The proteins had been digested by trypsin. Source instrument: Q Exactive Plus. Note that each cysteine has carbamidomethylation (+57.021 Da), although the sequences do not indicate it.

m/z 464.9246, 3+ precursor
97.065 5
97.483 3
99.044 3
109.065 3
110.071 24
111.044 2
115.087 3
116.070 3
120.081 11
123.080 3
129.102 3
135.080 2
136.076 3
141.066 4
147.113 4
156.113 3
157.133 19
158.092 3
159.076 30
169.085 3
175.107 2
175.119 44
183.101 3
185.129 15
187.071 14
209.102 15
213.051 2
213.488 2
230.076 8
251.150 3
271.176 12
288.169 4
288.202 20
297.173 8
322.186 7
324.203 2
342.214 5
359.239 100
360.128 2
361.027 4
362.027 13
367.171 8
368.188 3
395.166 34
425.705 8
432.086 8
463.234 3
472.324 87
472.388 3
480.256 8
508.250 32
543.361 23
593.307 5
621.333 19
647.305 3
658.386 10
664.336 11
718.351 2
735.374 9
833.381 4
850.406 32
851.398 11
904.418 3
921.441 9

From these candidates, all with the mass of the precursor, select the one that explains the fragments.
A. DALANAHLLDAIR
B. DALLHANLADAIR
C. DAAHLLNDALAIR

C: DAAHLLNDALAIR. Count of matched b and y ions: 4 for A, 8 for B and 15 for C.

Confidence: 0.99
Identified fragments: y3 at 359.239; y4 at 472.324; y1 at 175.119; b4 at 395.166; b8 at 850.406; b5 at 508.250; a2 at 159.076; immonium H at 110.071; y5 at 543.361; y2 at 288.202; internal-AL-CO at 157.133; b6 at 621.333; internal-AL at 185.129; internal-AH at 209.102; b2 at 187.071; y2-NH3 at 271.176; y6 at 658.386; b7 at 735.374; b9 at 921.441; a4 at 367.171; b8(2+) at 425.705; internal-ND at 230.076; a5 at 480.256; internal-AHL at 322.186; y3-NH3 at 342.214; b8-NH3 at 833.381; b9-NH3 at 904.418; y1-NH3 at 158.092; b7(2+) at 368.188; internal-HL at 251.150; b7-NH3 at 718.351